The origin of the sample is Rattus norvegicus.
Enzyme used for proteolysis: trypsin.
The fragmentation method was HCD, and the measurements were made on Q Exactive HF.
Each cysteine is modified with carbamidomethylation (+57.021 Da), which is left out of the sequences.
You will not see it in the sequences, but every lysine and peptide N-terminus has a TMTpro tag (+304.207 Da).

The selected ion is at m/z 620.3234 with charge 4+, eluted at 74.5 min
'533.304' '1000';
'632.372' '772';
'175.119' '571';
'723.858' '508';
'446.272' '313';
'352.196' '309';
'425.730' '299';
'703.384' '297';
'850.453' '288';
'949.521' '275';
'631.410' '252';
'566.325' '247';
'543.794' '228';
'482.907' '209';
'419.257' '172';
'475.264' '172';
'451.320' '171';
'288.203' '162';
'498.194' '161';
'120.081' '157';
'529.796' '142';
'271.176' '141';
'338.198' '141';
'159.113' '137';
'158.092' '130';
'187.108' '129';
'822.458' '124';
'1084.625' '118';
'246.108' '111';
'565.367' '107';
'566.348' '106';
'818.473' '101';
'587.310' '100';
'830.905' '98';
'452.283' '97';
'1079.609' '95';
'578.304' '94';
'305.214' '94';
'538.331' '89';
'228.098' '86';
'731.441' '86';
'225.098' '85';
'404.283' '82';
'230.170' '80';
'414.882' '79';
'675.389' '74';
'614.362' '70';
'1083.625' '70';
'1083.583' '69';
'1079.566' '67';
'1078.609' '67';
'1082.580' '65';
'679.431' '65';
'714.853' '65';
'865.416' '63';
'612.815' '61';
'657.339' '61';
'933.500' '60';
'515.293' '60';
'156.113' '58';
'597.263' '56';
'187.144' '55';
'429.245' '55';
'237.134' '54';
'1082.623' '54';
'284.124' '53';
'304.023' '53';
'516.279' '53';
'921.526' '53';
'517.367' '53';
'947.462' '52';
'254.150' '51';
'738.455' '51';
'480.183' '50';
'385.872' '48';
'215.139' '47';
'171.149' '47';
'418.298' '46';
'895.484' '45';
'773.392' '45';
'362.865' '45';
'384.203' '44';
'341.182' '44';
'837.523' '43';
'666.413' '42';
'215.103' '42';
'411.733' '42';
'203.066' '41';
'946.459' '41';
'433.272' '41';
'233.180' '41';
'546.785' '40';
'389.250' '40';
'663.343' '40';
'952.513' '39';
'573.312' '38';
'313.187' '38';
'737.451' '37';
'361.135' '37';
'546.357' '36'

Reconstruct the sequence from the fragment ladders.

The precursor ion (m/z 620.3234, charge 4+) has a neutral mass of 2477.264 Da.

y ladder, starting at 19.018 for water plus a proton, read from the C-terminus:
y1 175.119: +156.101 = R
y2 288.203: +113.084 = L/I
y3 389.250: +101.047 = T
y4 446.272: +57.022 = G
y5 533.304: +87.032 = S
y6 632.372: +99.068 = V
y7 731.441: +99.069 = V
y8 818.473: +87.032 = S
y9 933.500: +115.027 = D
Step from the final y ion to the whole peptide (MH+): 1544.77 = a gap, left open

b-ion series, N-terminus onward, starting at 1.007 (a proton):
b1 419.257: +418.250 = N with the terminal +304.21
b2 566.325: +147.068 = F
b3 703.384: +137.059 = H
b4 850.453: +147.069 = F
b5 949.521: +99.068 = V

Between the cleavages of b 949.521 and y 933.500, by the precursor mass: 596.26 = a gap, left open

So far the sequence reads NFHFV(596.26 Da)DSVVSGTLR, with masses in place of the unread parts. Mass does not tell L from I, so L stands for either.

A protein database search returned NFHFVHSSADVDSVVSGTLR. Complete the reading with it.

HSSADV accounts for the 596.26 gap (calc. 596.255).
Total: 2477.262 Da calculated, 2477.264 Da from the precursor.

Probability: 99%
Peak identities: y1 at 175.119; y2 at 288.203; y3 at 389.250; y4 at 446.272; y5 at 533.304; y6 at 632.372; y7 at 731.441; y8 at 818.473; y9 at 933.500; b1 at 419.257; b2 at 566.325; b3 at 703.384; b3++ at 352.196; b4 at 850.453; b4++ at 425.730; b5 at 949.521; b5++ at 475.264; b6++ at 543.794; b6+++ at 362.865; b7++ at 587.310; b10++ at 723.858; b10+++ at 482.907; b11++ at 773.392; b12++ at 830.905; y1-NH3 at 158.092; y2-NH3 at 271.176; y4-NH3 at 429.245; y5-H2O at 515.293; y5-NH3 at 516.279; y6-H2O at 614.362; b7-H2O++ at 578.304; b9-H2O++ at 657.339; b10-H2O++ at 714.853; b13-H2O++ at 865.416; a2 at 538.331; a3 at 675.389; a4 at 822.458; a5 at 921.526; SV-CO internal at 159.113; SV internal at 187.108; TL-CO internal at 187.144; DS internal at 203.066; DV internal at 215.103; TL internal at 215.139; HS internal at 225.098; SSA-H2O internal at 228.098; VH internal at 237.134; SSA internal at 246.108; SSAD internal at 361.135; HFV internal at 384.203; Imm-F at 120.081; tag ion at 305.214